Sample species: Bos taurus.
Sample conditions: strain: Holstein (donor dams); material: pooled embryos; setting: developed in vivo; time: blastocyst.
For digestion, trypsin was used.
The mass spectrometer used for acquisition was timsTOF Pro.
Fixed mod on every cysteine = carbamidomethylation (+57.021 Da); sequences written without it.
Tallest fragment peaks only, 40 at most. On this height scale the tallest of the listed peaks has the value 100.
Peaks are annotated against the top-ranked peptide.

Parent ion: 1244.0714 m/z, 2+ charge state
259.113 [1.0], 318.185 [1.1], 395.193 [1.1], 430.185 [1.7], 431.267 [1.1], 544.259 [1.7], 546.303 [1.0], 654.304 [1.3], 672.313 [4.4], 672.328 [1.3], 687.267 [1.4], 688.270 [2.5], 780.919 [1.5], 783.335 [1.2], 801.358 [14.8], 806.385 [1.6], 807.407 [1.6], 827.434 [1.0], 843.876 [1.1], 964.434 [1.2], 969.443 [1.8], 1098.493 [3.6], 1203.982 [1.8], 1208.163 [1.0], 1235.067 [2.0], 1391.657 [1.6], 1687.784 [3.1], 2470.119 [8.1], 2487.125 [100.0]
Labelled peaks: 431.267: y4 | 544.259: b5 | 672.313: b6 +Q | 801.358: b7 +E | 969.443: b9 +PA | 1098.493: b10 +E | 654.304: b6-H2O | 783.335: b7-H2O | 1235.067: precursor-H2O++ | 2487.125: precursor
Likeliest peptide: IESDVQEPAEPEEDLDIM(ox)LGNK
Match probability: 90%
Other candidates: none
PTMs: oxidation on M18
Formula: C104H167N25O43S
Cleavages seen: 6 of 21
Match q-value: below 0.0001
Protein: Eukaryotic translation initiation factor 2 subunit 2 (EIF2S2, Q5E9D0)
Position in protein: 103-124
Organism: Bos taurus
Observed mass: 2486.128 Da